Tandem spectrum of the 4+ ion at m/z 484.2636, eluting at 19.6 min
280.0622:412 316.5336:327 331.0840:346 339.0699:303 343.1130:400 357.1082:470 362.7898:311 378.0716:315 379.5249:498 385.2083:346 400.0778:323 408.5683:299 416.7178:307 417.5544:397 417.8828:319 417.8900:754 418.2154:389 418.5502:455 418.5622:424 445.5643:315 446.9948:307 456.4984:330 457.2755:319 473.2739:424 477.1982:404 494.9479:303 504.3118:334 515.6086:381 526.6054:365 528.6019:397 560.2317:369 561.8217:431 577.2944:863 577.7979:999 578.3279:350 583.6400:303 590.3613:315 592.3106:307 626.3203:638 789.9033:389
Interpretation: DKLVLDPKSKEDDRYL (confidence 60%)
Observed mass: 1933.025 Da
Ions assigned: y9^2+i = 577.7979 | y9^2 = 577.2944 | y10^3 = 417.5544 | y13^3 = 526.6054

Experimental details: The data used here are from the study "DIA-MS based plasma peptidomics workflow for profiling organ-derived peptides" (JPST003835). Source species: Mus musculus. Experimental condition: material: plasma; extract: endogenous peptide extract. Data were acquired on peptides that had not been treated with a protease. Data acquired on timsTOF HT.